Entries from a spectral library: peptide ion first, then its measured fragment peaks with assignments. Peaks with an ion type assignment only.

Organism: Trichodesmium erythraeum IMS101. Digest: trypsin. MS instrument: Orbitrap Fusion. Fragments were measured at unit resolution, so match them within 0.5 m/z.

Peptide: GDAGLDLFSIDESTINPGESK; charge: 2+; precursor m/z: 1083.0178
1176.5 | 12 y11
932.3 | 8 y9
632.2 | 24 y6 isotope
631.3 | 57 y6
614.3 | 18 a7 or y6-NH3
613.3 | 10 y6-H2O
529.1 | 15 b6
518.2 | 34 y5 isotope
517.2 | 100 y5
511.2 | 19 b6-H2O
499.3 | 19 y5-H2O
420.2 | 11 y4
397.1 | 8 b5-NH3
386.2 | 10 a5
363.2 | 11 y3
301.2 | 10 b4
244.0 | 8 b3
234.1 | 11 y2
Reliability: very high, 99%

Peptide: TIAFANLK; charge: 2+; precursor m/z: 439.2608
663.3 | 40 y6
592.3 | 19 y5
445.3 | 22 y4
374.1 | 18 y3
268.1 | 17 b3-H2O
187.1 | 100 a2
147.1 | 46 y1
Reliability: very high, 98%

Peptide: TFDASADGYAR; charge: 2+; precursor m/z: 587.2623
1072.5 | 9 y10
926.4 | 28 y9 isotope
925.3 | 89 y9
908.4 | 11 y9-NH3
907.3 | 9 y9-H2O
811.4 | 21 y8 isotope
810.4 | 56 y8
740.3 | 16 y7 isotope
739.4 | 35 y7
652.2 | 16 y6
582.2 | 8 y5 isotope
581.2 | 20 y5
467.3 | 17 y4 isotope
466.3 | 45 y4
364.2 | 25 b3
347.1 | 7 b3-NH3
249.1 | 11 b2
221.1 | 100 a2
175.1 | 13 y1
136.0 | 10 Y immonium
Reliability: very high, 99%

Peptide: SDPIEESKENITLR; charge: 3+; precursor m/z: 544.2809
1218.6 | 44 y10
1089.5 | 31 y9
960.5 | 85 y8
874.5 | 32 y7 isotope
873.5 | 95 y7
745.4 | 98 y6
715.4 | 52 y12 2+
666.8 | 68 y11 2+
616.4 | 83 y5
609.8 | 100 y10 2+
565.3 | 34 b10 2+
480.8 | 70 y8 2+
477.2 | 55 y12 3+
407.1 | 32 y10 3+
389.1 | 59 y3
175.0 | 96 y1
157.0 | 75 y1-H2O
Reliability: very high, 99%

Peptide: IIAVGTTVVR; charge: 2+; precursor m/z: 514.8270
916.5 | 3 y9 isotope
915.5 | 5 y9
802.4 | 100 y8
785.4 | 3 y8-NH3
732.4 | 13 y7 isotope
731.4 | 25 y7
633.3 | 11 y6 isotope
632.3 | 46 y6
614.3 | 3 y6-H2O
576.4 | 3 y5 isotope
575.3 | 7 y5
557.3 | 4 y5-H2O
298.2 | 11 b3
227.2 | 24 b2
199.1 | 40 a2
175.2 | 12 y1
158.1 | 4 y1-NH3
157.1 | 3 y1-H2O
Reliability: very high, 99%